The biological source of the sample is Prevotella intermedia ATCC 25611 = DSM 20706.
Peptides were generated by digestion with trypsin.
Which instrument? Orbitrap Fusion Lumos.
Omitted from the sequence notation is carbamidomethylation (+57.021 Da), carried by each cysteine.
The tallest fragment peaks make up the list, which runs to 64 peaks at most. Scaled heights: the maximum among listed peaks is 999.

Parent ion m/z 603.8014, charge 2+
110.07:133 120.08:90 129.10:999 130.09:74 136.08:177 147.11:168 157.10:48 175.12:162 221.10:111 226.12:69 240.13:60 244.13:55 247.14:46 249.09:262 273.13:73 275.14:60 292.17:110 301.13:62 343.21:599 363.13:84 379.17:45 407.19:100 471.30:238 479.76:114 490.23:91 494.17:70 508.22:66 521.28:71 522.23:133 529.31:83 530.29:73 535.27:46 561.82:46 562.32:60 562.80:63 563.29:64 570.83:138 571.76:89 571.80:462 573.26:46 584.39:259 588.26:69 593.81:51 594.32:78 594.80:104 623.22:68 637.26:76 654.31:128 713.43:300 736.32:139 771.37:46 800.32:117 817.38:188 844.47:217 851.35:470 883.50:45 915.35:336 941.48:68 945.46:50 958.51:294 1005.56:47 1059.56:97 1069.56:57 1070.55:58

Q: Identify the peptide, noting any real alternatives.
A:
1) M(ox)TNMELKPAR | 99%

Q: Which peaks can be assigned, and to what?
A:
175.12,y1
221.10,a2
249.09,b2
343.21,y3
363.13,b3
471.30,y4
479.76,y8^2
494.17,b4
521.28,y9-H2O^2
530.29,y9^2
571.80,parent-CH4SO^2
584.39,y5
594.80,parent-H2O^2
623.22,b5
713.43,y6
844.47,y7
941.48,y8-NH3
958.51,y8
1059.56,y9
Likely interfering peptide: YKDYEEGM(ox)R (2+), giving b2 292.17, y3 379.17, b3 407.19, y4 508.22, y5 637.26, y6 800.32, y7 915.35